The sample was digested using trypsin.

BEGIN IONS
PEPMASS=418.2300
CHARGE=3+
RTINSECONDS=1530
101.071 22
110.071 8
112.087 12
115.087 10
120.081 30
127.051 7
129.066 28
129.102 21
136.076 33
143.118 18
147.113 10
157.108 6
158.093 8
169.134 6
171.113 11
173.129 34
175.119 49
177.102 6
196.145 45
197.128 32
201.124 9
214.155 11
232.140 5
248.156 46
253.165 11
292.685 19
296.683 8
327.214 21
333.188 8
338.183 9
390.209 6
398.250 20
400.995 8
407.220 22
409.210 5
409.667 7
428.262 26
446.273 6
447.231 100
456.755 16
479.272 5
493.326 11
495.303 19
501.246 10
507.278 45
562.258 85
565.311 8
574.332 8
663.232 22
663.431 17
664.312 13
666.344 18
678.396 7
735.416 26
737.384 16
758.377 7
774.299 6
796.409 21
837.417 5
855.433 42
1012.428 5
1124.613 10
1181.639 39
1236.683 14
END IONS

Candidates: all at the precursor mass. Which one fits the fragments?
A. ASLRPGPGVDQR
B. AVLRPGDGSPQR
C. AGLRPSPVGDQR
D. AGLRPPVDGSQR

Candidate D.

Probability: 0.99
Explained peaks:
  101.071 a(2)
  112.087 immonium R-17
  129.066 b(2)
  143.118 GL-28 internal
  157.108 y(1)-18
  158.093 y(1)-17
  169.134 PV-28 internal
  171.113 GL internal
  175.119 y(1)
  197.128 PV internal
  214.155 a(3)
  248.156 b(5)^2
  296.683 b(6)^2
  327.214 GLR internal
  390.209 y(3)
  398.250 b(4)
  409.210 PPVD internal
  447.231 y(4)
  495.303 b(5)
  562.258 y(5)
  758.377 y(7)
  837.417 y(8)-18
  855.433 y(8)
  1124.613 y(10)
  1181.639 y(11)